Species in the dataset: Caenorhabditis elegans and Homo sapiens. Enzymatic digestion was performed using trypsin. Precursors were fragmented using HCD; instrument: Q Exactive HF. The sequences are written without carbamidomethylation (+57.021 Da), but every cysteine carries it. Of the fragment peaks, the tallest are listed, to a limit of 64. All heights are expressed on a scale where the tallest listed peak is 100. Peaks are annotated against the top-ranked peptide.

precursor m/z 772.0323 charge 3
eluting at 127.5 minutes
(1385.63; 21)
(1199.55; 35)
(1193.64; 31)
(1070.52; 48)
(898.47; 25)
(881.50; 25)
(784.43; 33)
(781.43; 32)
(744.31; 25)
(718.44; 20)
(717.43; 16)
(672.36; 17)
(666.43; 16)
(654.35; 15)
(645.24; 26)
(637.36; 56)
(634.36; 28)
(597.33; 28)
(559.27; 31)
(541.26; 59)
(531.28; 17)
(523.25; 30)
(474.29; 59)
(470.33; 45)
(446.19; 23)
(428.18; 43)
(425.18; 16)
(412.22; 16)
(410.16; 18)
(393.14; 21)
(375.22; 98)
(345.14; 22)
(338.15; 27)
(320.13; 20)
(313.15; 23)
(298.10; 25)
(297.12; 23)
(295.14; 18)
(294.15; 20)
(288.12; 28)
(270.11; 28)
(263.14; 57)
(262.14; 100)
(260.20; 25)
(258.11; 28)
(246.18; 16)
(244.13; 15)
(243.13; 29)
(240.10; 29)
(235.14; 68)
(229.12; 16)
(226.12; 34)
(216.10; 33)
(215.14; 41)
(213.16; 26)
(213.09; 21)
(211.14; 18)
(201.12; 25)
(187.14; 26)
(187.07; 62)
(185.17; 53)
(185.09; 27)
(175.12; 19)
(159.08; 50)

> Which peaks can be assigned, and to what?
262.14: y2+ +DK
375.22: y3+ +I
474.29: y4+ +V
637.36: y5+ +Y
784.43: y6+ +F
898.47: y7+ +N
1070.52: y9+ +GD
1199.55: y10+ +E
1385.63: y12+ +GE
159.08: b2+ +SA
216.10: b3+ +G
345.14: b4+ +E
446.19: b5+ +T
559.27: b6+ +I
672.36: b7+ +I
244.13: y2-H2O+
428.18: b5-H2O+
541.26: b6-H2O+
654.35: b7-H2O+
531.28: a6+
240.10: internal-AGE-H2O
258.11: internal-AGE
270.11: internal-GET-H2O
288.12: internal-GET
425.18: internal-NFY

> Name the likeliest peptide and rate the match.
* SAGETIIEQGEEGDNFYVIDK [confident, 99%]